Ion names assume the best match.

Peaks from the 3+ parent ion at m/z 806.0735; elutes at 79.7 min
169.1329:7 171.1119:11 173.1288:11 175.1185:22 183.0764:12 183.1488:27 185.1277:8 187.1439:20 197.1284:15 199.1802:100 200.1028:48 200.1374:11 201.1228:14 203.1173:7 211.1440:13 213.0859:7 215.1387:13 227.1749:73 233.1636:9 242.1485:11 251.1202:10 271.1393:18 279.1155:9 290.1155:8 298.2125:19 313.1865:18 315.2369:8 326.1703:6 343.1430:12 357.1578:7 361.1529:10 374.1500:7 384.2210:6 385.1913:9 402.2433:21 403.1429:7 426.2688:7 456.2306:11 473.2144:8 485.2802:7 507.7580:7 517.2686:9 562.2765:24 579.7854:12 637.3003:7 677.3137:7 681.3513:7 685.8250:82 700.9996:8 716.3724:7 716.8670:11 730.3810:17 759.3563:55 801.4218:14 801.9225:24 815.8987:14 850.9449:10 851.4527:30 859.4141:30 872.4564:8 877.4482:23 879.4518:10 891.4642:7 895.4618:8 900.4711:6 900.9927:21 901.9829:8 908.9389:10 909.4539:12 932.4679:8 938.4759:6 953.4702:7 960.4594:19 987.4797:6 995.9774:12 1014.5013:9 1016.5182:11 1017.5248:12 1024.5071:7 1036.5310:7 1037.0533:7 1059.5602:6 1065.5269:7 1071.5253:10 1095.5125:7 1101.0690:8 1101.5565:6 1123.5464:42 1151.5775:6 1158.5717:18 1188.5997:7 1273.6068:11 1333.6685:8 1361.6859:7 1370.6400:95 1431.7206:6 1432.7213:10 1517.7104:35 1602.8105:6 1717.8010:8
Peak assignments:
m/z 175.1185: y1 +R
m/z 402.2433: y3 +NI
m/z 517.2686: y4 +D
m/z 730.3810: y6 +NV
m/z 877.4482: y7 +F
m/z 1014.5013: y8 +H
m/z 507.7580: y8 2+
m/z 1071.5253: y9 +G
m/z 1158.5717: y10 +S
m/z 579.7854: y10 2+
m/z 1273.6068: y11 +D
m/z 637.3003: y11 2+
m/z 1370.6400: y12 +P
m/z 685.8250: y12 2+
m/z 1517.7104: y13 +F
m/z 759.3563: y13 2+
m/z 815.8987: y14 2+ +I
m/z 1717.8010: y15 +S
m/z 859.4141: y15 2+
m/z 908.9389: y16 2+ +V
m/z 960.4594: y17 2+ +C
m/z 995.9774: y18 2+ +A
m/z 1095.5125: y20 2+ +AQ
m/z 227.1749: b2 +LI
m/z 298.2125: b3 +A
m/z 426.2688: b4 +Q
m/z 677.3137: y12-NH3 2+
m/z 199.1802: a2
m/z 173.1288: SI-CO internal
m/z 185.1277: IA internal
m/z 200.1028: AQ internal
m/z 201.1228: SI internal
m/z 213.0859: PD internal
m/z 271.1393: AQA internal
m/z 290.1155: CVS internal
m/z 313.1865: IAQ internal
m/z 361.1529: ACVS internal
m/z 374.1500: AQAC internal
m/z 384.2210: IAQA internal
Putative peptide: LIAQACVSIFPDSGHFNVDNIR, probability 99%
PTMs: none; Elemental formula: C107H166N30O32S; Precursor mass error: -0.8 ppm; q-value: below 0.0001; Organism: Homo sapiens; Precursor neutral mass: 2415.199 Da

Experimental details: The material is from Homo sapiens. Sample conditions: strain: HEK293; material: cell lysate; extract: GFP-Trap affinity pull-down. Proteins were proteolysed with trypsin. The instrument in this experiment was Q Exactive HF-X; ions were fragmented by HCD.